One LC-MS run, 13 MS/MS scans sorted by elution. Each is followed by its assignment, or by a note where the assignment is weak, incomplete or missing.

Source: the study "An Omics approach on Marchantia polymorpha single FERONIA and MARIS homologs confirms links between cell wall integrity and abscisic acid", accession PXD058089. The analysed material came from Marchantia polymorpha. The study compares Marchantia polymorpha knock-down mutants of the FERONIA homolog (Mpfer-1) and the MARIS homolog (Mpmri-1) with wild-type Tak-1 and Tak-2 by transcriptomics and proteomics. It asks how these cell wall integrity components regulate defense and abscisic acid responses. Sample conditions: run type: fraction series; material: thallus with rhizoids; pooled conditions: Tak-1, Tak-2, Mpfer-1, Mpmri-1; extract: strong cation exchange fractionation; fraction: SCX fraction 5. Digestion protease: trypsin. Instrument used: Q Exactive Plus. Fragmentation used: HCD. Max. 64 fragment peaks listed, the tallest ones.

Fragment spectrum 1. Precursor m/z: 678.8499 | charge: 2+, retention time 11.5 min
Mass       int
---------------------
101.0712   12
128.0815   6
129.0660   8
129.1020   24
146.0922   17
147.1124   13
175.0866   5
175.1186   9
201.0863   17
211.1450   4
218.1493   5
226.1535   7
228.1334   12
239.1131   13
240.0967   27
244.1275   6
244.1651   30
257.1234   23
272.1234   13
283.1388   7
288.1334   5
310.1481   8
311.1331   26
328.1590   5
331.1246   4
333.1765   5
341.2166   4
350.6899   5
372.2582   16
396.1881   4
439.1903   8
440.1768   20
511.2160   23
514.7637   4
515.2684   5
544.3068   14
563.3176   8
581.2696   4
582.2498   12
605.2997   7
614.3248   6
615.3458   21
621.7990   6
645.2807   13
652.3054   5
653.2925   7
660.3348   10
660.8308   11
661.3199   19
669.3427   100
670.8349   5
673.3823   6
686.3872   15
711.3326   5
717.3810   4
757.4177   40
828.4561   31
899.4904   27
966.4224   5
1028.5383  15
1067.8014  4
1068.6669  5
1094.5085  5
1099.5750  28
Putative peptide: QQAEAAAAAGDKPK as its M+1 isotope
Confidence: high, 99%
Protein match: Lysine--tRNA ligase (AXG93_1862s1350, A0A176W7Y4); Organism: Marchantia polymorpha; Observed mass: 1355.685 Da (M+1 peak)
Peak annotations: 147.1124 y1 | 244.1651 y2 | 372.2582 y3 | 544.3068 y5 | 615.3458 y6 | 686.3872 y7 | 757.4177 y8 | 828.4561 y9 | 899.4904 y10 | 1028.5383 y11 | 514.7637 y11²⁺ | 1099.5750 y12 | 614.3248 y13²⁺ | 257.1234 b2 | 328.1590 b3 | 605.2997 b13²⁺ | 129.1020 y1-H2O | 226.1535 y2-H2O | 239.1131 b2-H2O | 240.0967 b2-NH3 | 310.1481 b3-H2O | 311.1331 b3-NH3 | 439.1903 b4-H2O | 440.1768 b4-NH3 | 511.2160 b5-NH3 | 581.2696 b6-H2O | 582.2498 b6-NH3 | 652.3054 b7-H2O | 653.2925 b7-NH3 | 966.4224 b11-H2O | 1094.5085 b12-H2O | 101.0712 a1 | 669.3427 prec-H2O²⁺ | 129.0660 int. AG | 201.0863 int. AE | 244.1275 int. DK | 272.1234 int. AEA | 515.2684 y11²⁺ isotope

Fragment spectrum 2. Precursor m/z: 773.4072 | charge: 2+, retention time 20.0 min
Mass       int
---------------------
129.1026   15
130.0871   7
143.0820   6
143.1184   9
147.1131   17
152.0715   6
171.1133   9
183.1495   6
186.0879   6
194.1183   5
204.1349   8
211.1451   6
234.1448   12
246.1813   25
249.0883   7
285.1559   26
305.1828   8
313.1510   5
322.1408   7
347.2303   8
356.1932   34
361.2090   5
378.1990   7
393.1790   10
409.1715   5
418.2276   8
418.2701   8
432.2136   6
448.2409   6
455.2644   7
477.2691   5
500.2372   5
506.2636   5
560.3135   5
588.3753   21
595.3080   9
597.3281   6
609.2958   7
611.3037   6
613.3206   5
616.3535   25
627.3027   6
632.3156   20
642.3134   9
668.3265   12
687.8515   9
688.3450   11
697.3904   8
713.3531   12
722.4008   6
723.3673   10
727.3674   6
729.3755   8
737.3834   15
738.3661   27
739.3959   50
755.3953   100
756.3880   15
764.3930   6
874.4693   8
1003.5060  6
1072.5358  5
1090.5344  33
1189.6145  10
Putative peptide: AVNAVSETPNKETGK as its M+1 isotope
Confidence: fairly high, 90%
Protein match: Uncharacterized protein (AXG93_4123s1120, A0A176WJL1); Organism: Marchantia polymorpha; Observed mass: 1544.800 Da (M+1 peak)
Peak annotations: 147.1131 y1 | 204.1349 y2 | 305.1828 y3 | 874.4693 y8 | 1003.5060 y9 | 1090.5344 y10 | 1189.6145 y11 | 595.3080 y11²⁺ | 687.8515 y13²⁺ | 737.3834 y14²⁺ | 171.1133 b2 | 285.1559 b3 | 356.1932 b4 | 455.2644 b5 | 129.1026 y1-H2O | 130.0871 y1-NH3 | 756.3880 y7-NH3 | 1072.5358 y10-H2O | 143.1184 a2 | 764.3930 prec-NH3²⁺ | 186.0879 int. NA | 313.1510 int. TPN

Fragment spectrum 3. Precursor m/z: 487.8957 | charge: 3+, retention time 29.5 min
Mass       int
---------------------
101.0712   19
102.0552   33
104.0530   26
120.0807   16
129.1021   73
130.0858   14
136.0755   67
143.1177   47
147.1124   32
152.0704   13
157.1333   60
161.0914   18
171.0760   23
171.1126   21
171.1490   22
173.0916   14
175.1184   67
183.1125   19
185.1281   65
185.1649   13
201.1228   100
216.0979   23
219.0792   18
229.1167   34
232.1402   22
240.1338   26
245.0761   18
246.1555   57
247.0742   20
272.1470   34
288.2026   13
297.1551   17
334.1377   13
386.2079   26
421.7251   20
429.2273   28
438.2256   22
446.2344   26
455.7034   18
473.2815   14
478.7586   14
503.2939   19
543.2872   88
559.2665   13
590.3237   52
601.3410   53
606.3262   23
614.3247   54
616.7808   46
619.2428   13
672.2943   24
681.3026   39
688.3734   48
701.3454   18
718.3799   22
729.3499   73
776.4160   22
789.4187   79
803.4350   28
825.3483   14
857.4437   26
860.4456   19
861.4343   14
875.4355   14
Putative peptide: VEDMEKDAPAEAR as its M+1 isotope
Confidence: high, 99%
Protein match: Translation initiation factor IF-2, chloroplastic (AXG93_2189s1110, A0A176WQT9); Organism: Marchantia polymorpha; Observed mass: 1460.665 Da (M+1 peak)
Peak annotations: 175.1184 y1 | 246.1555 y2 | 446.2344 y4 | 543.2872 y5 | 272.1470 y5²⁺ | 614.3247 y6 | 729.3499 y7 | 857.4437 y8 | 429.2273 y8²⁺ | 559.2665 y10²⁺ | 616.7808 y11²⁺ | 681.3026 y12²⁺ | 229.1167 b2 | 672.2943 y12-H2O²⁺ | 201.1228 a2 | 240.1338 int. APA | 102.0552 immonium E | 104.0530 immonium M

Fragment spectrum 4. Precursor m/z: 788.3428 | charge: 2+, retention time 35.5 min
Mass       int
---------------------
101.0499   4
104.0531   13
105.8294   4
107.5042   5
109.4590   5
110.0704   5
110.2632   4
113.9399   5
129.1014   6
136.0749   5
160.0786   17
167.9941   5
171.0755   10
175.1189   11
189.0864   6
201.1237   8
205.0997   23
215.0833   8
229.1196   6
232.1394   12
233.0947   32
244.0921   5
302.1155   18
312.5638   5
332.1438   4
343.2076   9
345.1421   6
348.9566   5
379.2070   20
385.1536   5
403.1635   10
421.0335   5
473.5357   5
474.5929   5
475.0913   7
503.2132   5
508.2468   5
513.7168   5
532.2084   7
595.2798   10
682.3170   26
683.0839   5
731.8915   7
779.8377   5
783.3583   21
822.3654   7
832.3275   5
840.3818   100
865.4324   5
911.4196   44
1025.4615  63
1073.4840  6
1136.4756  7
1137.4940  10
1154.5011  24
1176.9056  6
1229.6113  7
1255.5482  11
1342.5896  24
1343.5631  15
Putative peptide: MTSTENAGTSSEFGR as its M+1 isotope
Confidence: high, 99%
Observed mass: 1574.671 Da (M+1 peak)
Peak annotations: 175.1189 y1 | 232.1394 y2 | 379.2070 y3 | 508.2468 y4 | 595.2798 y5 | 682.3170 y6 | 783.3583 y7 | 840.3818 y8 | 911.4196 y9 | 1025.4615 y10 | 1154.5011 y11 | 1255.5482 y12 | 1342.5896 y13 | 233.0947 b2 | 822.3654 y8-H2O | 215.0833 b2-H2O | 302.1155 b3-H2O | 403.1635 b4-H2O | 532.2084 b5-H2O | 205.0997 a2 | 171.0755 int. TS-H2O | 189.0864 int. TS | 244.0921 int. EN | 345.1421 int. TEN | 104.0531 immonium M

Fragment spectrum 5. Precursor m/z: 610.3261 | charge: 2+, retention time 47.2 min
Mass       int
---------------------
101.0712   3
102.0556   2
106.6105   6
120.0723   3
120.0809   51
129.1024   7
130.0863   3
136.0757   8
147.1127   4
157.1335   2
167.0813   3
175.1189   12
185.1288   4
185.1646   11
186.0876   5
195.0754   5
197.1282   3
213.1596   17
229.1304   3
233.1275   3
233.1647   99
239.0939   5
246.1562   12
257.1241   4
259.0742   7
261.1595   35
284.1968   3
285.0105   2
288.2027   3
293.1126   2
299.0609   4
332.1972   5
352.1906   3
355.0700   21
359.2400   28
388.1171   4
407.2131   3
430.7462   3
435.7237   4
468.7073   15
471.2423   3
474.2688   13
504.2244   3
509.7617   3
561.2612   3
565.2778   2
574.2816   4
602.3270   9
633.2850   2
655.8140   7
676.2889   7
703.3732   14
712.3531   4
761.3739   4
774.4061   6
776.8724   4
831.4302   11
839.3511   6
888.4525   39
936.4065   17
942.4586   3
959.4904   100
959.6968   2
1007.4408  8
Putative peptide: FIAGGATQN(deam)AIR
Confidence: high, 99%
Protein match: Adenosine kinase (AXG93_48s1130, A0A176VX86); Organism: Marchantia polymorpha; Observed mass: 1218.638 Da
Peak annotations: 175.1189 y1 | 288.2027 y2 | 359.2400 y3 | 474.2688 y4 | 602.3270 y5 | 703.3732 y6 | 352.1906 y6²⁺ | 774.4061 y7 | 831.4302 y8 | 888.4525 y9 | 959.4904 y10 | 261.1595 b2 | 332.1972 b3 | 407.2131 y8-H2O²⁺ | 435.7237 y9-H2O²⁺ | 942.4586 y10-NH3 | 471.2423 y10-H2O²⁺ | 233.1647 a2 | 157.1335 int. IA-CO | 185.1288 int. IA | 186.0876 int. AGG | 257.1241 int. AGGA | 101.0712 immonium Q | 120.0809 immonium F

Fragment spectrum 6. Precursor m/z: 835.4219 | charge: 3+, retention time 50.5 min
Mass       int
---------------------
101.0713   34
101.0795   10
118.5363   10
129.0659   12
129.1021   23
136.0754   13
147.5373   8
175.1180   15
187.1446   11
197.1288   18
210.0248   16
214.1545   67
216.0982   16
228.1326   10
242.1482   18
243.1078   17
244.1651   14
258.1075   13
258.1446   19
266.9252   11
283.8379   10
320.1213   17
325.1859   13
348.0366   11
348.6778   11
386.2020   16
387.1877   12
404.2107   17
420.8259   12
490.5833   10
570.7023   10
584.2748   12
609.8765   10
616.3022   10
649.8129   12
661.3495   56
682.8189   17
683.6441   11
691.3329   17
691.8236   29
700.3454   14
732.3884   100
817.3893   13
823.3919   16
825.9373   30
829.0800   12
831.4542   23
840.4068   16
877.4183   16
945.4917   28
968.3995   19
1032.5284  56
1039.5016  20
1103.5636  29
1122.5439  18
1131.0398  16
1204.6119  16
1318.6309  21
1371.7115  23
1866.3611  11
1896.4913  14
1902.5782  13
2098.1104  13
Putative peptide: QIGAEKTEQAQNTASNVAGTVQEK as its M+2 isotope
Confidence: fairly high, 90%
Observed mass: 2503.244 Da (M+2 peak)
Peak annotations: 404.2107 y3 | 661.3495 y6 | 732.3884 y7 | 831.4542 y8 | 945.4917 y9 | 1032.5284 y10 | 1103.5636 y11 | 1204.6119 y12 | 1131.0398 y22²⁺ | 242.1482 b2 | 649.8129 b12²⁺ | 700.3454 b13²⁺ | 129.1021 y1-H2O | 258.1446 y2-H2O | 386.2020 y3-H2O | 387.1877 y3-NH3 | 1122.5439 y22-NH3²⁺ | 840.4068 b8-NH3 | 1039.5016 b10-NH3 | 584.2748 b11-NH3²⁺ | 691.3329 b13-H2O²⁺ | 691.8236 b13-NH3²⁺ | 877.4183 b17-NH3²⁺ | 101.0713 a1 | 214.1545 a2 | 829.0800 prec-NH3³⁺ | 129.0659 int. GA | 216.0982 int. NT | 228.1326 int. VQ | 243.1078 int. QN | 258.1075 int. EQ

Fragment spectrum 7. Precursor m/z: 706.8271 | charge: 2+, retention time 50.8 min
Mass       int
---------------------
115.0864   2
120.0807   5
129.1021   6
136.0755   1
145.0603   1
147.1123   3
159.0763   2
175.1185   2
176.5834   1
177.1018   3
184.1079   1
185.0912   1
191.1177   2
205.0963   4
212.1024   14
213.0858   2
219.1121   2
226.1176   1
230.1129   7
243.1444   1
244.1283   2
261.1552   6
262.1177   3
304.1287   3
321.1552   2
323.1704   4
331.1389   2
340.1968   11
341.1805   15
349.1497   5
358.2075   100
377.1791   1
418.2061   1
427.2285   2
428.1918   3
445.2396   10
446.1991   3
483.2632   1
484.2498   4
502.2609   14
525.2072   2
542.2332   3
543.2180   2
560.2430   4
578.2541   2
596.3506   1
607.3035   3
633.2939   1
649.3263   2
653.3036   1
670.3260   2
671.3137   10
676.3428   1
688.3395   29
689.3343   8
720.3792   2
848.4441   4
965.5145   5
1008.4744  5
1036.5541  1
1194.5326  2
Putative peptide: FAN(deam)AC(cam)GAITTTER
Confidence: fairly high, 85%
Observed mass: 1411.640 Da
Peak annotations: 175.1185 y1 | 607.3035 y5 | 720.3792 y6 | 848.4441 y8 | 1008.4744 y9 | 1194.5326 y11 | 633.2939 y12²⁺ | 219.1121 b2 | 191.1177 a2 | 120.0807 immonium F

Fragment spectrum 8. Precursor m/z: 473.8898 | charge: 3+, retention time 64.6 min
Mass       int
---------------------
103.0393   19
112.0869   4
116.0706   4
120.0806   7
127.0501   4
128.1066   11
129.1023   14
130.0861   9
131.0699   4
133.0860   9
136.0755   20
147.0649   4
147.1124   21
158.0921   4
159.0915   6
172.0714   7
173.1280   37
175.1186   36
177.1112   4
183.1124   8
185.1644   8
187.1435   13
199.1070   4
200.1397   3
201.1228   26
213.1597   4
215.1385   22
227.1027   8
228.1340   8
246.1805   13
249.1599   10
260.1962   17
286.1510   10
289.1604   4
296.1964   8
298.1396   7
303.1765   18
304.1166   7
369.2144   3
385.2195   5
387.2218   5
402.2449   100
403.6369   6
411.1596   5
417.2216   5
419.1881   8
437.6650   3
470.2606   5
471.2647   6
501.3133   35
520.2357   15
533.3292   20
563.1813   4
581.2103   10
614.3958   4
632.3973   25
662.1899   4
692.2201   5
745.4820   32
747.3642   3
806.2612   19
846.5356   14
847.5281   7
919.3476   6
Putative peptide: GNLPGAENLVVQR + an iron(III) ion in place of three protons (+52.911 Da) (site open)
Confidence: fairly high, 90%
Protein match: Clathrin heavy chain (AXG93_2402s1260, A0A176VTJ1); Organism: Marchantia polymorpha; Observed mass: 1418.648 Da
Peak annotations: 175.1186 y1 | 303.1765 y2 | 402.2449 y3 | 501.3133 y4 | 614.3958 y5 | 172.0714 b2 | 692.2201 b7 | 806.2612 b8 | 919.3476 b9 | 158.0921 y1-NH3 | 286.1510 y2-NH3 | 385.2195 y3-NH3 | 112.0869 immonium R-NH3

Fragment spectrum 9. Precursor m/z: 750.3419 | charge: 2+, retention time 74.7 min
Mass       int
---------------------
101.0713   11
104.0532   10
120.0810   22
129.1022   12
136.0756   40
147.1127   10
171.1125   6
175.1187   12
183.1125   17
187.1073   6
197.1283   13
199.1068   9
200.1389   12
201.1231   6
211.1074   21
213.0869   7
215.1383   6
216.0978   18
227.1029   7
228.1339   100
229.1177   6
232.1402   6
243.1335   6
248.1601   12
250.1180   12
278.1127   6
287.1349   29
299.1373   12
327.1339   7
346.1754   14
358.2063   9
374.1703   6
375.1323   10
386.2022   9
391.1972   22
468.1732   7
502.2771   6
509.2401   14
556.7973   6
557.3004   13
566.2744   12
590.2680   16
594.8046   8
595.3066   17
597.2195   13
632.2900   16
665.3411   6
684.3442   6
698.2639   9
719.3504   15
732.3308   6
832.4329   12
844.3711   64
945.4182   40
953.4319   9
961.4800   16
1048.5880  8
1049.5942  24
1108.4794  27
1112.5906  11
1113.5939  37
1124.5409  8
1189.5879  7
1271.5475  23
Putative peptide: MDQYEIMEQVGR as its M+1 isotope
Confidence: fairly high, 85%
Observed mass: 1498.669 Da (M+1 peak)
Peak annotations: 175.1187 y1 | 232.1402 y2 | 719.3504 y6 | 832.4329 y7 | 961.4800 y8 | 1124.5409 y9 | 375.1323 b3 | 101.0713 immonium Q | 104.0532 immonium M | 136.0756 immonium Y

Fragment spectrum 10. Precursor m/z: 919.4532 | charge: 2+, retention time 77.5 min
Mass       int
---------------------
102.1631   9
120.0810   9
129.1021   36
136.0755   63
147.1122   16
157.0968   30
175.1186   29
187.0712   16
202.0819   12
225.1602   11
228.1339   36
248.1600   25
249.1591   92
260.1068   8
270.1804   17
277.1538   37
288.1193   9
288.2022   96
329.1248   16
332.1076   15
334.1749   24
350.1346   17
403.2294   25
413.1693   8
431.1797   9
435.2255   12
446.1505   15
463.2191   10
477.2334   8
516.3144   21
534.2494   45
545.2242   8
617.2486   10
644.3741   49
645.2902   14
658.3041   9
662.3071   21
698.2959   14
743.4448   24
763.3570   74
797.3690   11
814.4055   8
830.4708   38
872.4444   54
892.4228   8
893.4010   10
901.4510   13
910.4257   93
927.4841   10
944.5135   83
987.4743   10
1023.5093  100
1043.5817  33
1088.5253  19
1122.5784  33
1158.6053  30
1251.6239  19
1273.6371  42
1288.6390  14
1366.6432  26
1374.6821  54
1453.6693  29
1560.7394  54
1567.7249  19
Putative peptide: GVLNSDEVLFTQGNDTK as its M+1 isotope
Confidence: high, 99%
Protein match: Peroxidase (AXG93_2956s1340, A0A176WCB9); Organism: Marchantia polymorpha; Observed mass: 1836.892 Da (M+1 peak)
Peak annotations: 147.1122 y1 | 248.1600 y2 | 477.2334 y4 | 534.2494 y5 | 662.3071 y6 | 763.3570 y7 | 910.4257 y8 | 1023.5093 y9 | 1122.5784 y10 | 1251.6239 y11 | 1366.6432 y12 | 1453.6693 y13 | 1567.7249 y14 | 157.0968 b2 | 270.1804 b3 | 814.4055 b8 | 927.4841 b9 | 645.2902 y6-NH3 | 892.4228 y8-H2O | 893.4010 y8-NH3 | 698.2959 b7-NH3 | 797.3690 b8-NH3 | 129.1021 a2 | 332.1076 int. SDE | 431.1797 int. SDEV | 446.1505 int. NSDE | 120.0810 immonium F

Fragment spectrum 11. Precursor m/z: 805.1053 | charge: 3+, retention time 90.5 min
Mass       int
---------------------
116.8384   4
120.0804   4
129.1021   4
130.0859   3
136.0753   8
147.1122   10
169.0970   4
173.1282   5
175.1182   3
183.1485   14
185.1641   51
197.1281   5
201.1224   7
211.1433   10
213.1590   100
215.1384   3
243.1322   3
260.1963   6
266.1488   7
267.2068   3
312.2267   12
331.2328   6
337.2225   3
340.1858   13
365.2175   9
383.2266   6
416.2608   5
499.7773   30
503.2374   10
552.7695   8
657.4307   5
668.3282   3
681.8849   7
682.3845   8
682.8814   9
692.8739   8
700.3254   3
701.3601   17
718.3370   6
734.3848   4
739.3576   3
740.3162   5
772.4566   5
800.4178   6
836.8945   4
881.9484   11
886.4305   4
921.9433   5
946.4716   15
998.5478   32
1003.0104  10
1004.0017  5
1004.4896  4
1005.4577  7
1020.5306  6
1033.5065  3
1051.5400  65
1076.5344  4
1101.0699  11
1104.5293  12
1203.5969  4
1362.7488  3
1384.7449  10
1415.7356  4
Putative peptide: unknown
Observed mass: 2412.294 Da

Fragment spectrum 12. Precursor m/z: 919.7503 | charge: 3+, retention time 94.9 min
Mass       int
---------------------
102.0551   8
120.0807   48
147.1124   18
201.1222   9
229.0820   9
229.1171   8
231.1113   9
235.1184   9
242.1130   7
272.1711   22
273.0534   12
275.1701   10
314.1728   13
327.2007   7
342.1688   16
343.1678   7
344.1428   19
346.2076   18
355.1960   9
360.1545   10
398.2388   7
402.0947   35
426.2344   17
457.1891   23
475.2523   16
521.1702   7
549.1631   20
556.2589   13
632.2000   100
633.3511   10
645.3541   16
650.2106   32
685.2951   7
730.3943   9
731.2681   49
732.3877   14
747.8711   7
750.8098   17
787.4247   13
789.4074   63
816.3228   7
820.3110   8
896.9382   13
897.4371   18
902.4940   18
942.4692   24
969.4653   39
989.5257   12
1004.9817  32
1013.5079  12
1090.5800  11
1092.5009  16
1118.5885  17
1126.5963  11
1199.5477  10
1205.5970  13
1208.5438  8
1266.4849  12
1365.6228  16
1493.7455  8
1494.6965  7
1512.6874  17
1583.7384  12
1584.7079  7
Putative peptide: C(pyrocam)EEFTVAPSGLAFC(cam)DTSIGSGIEAQK
Confidence: medium, 75%
Observed mass: 2756.229 Da
Peak annotations: 147.1124 y1 | 275.1701 y2 | 346.2076 y3 | 475.2523 y4 | 645.3541 y6 | 732.3877 y7 | 789.4074 y8 | 902.4940 y9 | 989.5257 y10 | 1090.5800 y11 | 1205.5970 y12 | 1365.6228 y13 | 1512.6874 y14 | 1583.7384 y15 | 969.4653 y19²⁺ | 1004.9817 y20²⁺ | 273.0534 b2 | 402.0947 b3 | 549.1631 b4 | 650.2106 b5 | 820.3110 b7 | 314.1728 y6-H2O²⁺ | 1494.6965 y14-H2O | 632.2000 b5-H2O | 731.2681 b6-H2O | 521.1702 a4 | 201.1222 int. TV | 242.1130 int. PSG | 355.1960 int. VAPS | 426.2344 int. PSGLA | 102.0551 immonium E | 120.0807 immonium F

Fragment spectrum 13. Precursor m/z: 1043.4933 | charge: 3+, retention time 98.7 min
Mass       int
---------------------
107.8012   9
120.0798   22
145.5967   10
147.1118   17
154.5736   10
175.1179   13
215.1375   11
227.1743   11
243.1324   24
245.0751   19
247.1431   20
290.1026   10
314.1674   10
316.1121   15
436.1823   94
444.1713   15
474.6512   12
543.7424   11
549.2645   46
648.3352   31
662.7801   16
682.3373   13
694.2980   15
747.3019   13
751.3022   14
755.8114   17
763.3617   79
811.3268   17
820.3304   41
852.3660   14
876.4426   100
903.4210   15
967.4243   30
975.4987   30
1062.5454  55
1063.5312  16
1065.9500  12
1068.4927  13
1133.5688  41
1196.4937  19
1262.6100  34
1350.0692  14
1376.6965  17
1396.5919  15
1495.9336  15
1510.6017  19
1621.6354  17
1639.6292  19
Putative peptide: VFSSTGDGTDTQQADELLEASVLDVLC(cam)EK as its M+1 isotope
Confidence: high, 99%
Protein match: Protein MON2 homolog (Mp_6g05240, A0AAF6BNR1); Organism: Marchantia polymorpha; Observed mass: 3127.458 Da (M+1 peak)
Peak annotations: 147.1118 y1 | 436.1823 y3 | 549.2645 y4 | 648.3352 y5 | 763.3617 y6 | 876.4426 y7 | 975.4987 y8 | 1062.5454 y9 | 1133.5688 y10 | 1262.6100 y11 | 247.1431 b2 | 694.2980 b7 | 852.3660 b9 | 1196.4937 b12 | 1510.6017 b15 | 1639.6292 b16 | 1621.6354 b16-H2O | 215.1375 int. EL-CO | 227.1743 int. LL | 243.1324 int. EL | 245.0751 int. DE | 314.1674 int. LEA | 316.1121 int. ADE | 444.1713 int. QADE | 120.0798 immonium F